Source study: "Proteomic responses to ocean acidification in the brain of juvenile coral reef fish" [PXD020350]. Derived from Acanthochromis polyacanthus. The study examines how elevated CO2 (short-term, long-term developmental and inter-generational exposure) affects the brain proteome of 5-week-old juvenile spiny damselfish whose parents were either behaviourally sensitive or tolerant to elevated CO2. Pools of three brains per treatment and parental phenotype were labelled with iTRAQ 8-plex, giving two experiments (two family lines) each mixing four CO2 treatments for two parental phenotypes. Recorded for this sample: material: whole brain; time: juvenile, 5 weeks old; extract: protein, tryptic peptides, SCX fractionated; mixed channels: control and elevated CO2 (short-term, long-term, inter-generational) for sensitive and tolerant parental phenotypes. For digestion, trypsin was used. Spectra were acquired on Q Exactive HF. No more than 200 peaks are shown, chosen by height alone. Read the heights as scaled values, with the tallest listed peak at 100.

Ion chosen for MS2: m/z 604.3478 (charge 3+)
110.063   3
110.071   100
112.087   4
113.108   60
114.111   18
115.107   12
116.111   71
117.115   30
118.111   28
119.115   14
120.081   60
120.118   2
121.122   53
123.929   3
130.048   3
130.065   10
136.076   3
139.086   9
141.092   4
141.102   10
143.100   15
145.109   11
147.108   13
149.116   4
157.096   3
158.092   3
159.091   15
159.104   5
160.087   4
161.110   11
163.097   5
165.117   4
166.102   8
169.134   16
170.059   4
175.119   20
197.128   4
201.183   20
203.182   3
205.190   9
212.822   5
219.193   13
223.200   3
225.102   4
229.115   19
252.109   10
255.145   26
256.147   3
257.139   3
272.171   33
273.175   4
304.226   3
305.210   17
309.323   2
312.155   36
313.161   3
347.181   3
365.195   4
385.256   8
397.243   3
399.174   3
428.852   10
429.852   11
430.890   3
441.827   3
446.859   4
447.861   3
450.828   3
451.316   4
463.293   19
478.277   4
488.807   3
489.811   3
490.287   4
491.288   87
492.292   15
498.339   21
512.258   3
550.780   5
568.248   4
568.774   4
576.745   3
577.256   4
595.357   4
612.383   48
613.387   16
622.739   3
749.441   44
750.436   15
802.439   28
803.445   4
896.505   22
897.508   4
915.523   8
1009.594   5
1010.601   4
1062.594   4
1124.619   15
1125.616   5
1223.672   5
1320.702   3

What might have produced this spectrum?
1) [+304.2054]-WPVDLFHNLLPR (0.99)

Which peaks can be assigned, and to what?
| m/z | ion |
|---|---|
| 110.07 | immonium H |
| 491.29 | b1 |
| 116.11 | tag reporter |
| 113.11 | tag reporter |
| 121.12 | tag reporter |
| 612.38 | y5 |
| 749.44 | y6 |
| 312.16 | int. PVD |
| 272.17 | y2 |
| 117.12 | tag reporter |
| 802.44 | b4 |
| 118.11 | tag reporter |
| 255.15 | y2-NH3 |
| 896.51 | y7 |
| 498.34 | y4 |
| 175.12 | y1 |
| 463.29 | a1 |
| 114.11 | tag reporter |
| 305.21 | whole tag |
| 169.13 | int. PV-CO |
| 613.39 | y5 13C |
| 159.09 | immonium W |
| 1124.62 | y9 |
| 492.29 | b1 13C |
| 119.12 | tag reporter |
| 115.11 | tag reporter |
| 252.11 | int. HN |
| 915.52 | b5 |
| 385.26 | y3 |
| 1009.59 | y8 |
| 1125.62 | y9 13C |
| 197.13 | int. PV |
| 478.28 | int. HNLL |
| 595.36 | y5-NH3 |
| 897.51 | y7 13C |
| 1010.60 | y8 13C |
| 1062.59 | b6 |
| 803.45 | b4 13C |
| 273.18 | y2 13C |
| 365.20 | int. HNL |
| 112.09 | immonium R-NH3 |
| 512.26 | int. LFHN |
| 158.09 | y1-NH3 |
| 399.17 | int. FHN |
| 313.16 | int. PVD 13C |
| 256.15 | y2-NH3 13C |
| 120.12 | tag reporter |

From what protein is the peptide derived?
Alpha-1,4 glucan phosphorylase (A0A3Q1FTD3), residues 388 to 399.

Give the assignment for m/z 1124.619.
m/z 1124.619 = y9; the last 9 residues (DLFHNLLPR), charge 1+.